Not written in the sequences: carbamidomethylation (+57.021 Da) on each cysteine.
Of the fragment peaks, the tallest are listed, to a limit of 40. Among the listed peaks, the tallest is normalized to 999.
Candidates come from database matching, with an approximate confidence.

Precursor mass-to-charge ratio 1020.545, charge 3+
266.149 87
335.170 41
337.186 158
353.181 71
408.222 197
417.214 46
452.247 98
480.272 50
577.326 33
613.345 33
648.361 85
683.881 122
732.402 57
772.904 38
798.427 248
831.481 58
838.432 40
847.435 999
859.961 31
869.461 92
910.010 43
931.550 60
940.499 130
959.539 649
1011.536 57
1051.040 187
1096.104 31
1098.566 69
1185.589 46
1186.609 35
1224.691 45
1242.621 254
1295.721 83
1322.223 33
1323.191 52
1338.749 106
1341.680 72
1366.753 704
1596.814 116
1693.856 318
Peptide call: AAPRPAPVAQPPAAAPPSAVGSSAAAPRQPGLM
Match confidence: 99%
Next best: none close
PTMs: none
Bond coverage: 16 of 32
Measured neutral mass: 3058.613 Da
What each peak is:
m/z 266.149: int(PAP)
m/z 337.186: int(PPAA)
m/z 353.181: int(APPS)
m/z 408.222: int(PPAAA)
m/z 417.214: y(4)
m/z 452.247: int(PPSAV)
m/z 480.272: b(10)^2
m/z 577.326: b(12)^2
m/z 648.361: b(14)^2
m/z 683.881: b(15)^2
m/z 732.402: b(16)^2
m/z 798.427: y(7)
m/z 831.481: b(9)
m/z 838.432: y(18)-18^2
m/z 847.435: y(18)^2
m/z 859.961: b(19)^2
m/z 869.461: y(8)
m/z 940.499: y(9)
m/z 959.539: b(10)
m/z 1011.536: y(10)
m/z 1051.040: y(23)^2
m/z 1098.566: y(11)
m/z 1185.589: y(12)
m/z 1224.691: b(13)
m/z 1242.621: y(13)
m/z 1295.721: b(14)
m/z 1341.680: y(14)
m/z 1366.753: b(15)
m/z 1596.814: y(17)
m/z 1693.856: y(18)

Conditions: The analysed material came from Homo sapiens. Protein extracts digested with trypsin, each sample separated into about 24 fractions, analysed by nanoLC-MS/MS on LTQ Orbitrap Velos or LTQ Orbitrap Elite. Acquired with HCD fragmentation.